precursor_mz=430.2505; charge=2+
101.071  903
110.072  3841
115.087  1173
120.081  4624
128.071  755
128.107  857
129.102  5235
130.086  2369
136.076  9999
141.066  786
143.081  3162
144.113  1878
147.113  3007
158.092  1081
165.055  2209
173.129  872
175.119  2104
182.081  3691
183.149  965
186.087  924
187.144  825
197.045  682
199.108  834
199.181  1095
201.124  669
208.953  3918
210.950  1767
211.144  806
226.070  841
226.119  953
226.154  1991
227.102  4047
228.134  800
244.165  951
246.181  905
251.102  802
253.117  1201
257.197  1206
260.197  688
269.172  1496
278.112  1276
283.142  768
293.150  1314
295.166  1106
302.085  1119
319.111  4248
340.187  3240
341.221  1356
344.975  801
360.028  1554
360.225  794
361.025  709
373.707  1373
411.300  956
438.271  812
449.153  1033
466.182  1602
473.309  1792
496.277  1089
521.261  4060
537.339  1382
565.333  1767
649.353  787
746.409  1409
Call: IPKPEIY
P(correct): 95%
Close rivals: n/a
Elemental formula: C42H66N8O11; Theoretical neutral mass: 858.4851 Da; Precursor mass error: +1.6 ppm; Bond coverage: 5 of 6; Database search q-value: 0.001; Protein: QKR58E-1 (qkr58E-1, O44435); Position in protein: 96-102; Taxon: Drosophila melanogaster; Observed mass: 858.486 Da; Cleavage: one end was not made by the enzyme
Interpreted peaks: 136.08 (immonium Y), 521.26 (y4), 182.08 (y1), 340.19 (int. PEI), 565.33 (b5), 746.41 (y6), 537.34 (a5), 373.71 (y6(2+)), 295.17 (y2), 183.15 (a2), 211.14 (b2), 649.35 (y5)

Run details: Taxonomy: Drosophila melanogaster. Protease: trypsin. Spectra were acquired by HCD fragmentation; the instrument was Q Exactive.